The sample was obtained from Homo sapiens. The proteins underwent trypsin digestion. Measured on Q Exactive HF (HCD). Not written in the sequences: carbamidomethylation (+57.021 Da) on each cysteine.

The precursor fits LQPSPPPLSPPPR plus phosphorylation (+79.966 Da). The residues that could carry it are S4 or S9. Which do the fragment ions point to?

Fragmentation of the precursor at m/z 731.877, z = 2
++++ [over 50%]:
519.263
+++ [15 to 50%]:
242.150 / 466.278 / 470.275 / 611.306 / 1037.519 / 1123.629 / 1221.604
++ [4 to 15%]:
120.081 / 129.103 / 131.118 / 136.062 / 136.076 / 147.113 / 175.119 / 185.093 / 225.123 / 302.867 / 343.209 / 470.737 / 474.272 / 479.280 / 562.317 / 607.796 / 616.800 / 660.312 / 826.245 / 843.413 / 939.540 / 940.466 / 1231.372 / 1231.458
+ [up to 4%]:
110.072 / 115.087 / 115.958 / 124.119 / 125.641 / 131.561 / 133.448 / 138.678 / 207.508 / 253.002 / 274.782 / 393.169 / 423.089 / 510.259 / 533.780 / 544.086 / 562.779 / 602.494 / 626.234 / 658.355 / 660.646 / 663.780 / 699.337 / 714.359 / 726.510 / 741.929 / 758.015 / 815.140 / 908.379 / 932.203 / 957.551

S9 bears the modification, and the peptide is LQPSPPPLS[Phospho]PPPR. Placement on S9 fits y9++ at 519.263, y8 at 940.466 and y9 at 1037.519; placement on S4 does not.

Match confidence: 0.99
Peak labels: 175.119 is y1; 185.093 is int PS; 225.123 is b2-NH3; 242.150 is b2; 466.278 is y4; 470.275 is y9-H3PO4++; 470.737 is y8++; 510.259 is y9-H2O++; 519.263 is y9++; 562.317 is y11-H3PO4++; 562.779 is y10++; 611.306 is y11++; 843.413 is y7; 939.540 is y9-H3PO4; 940.466 is y8; 1037.519 is y9; 1123.629 is y11-H3PO4; 1221.604 is y11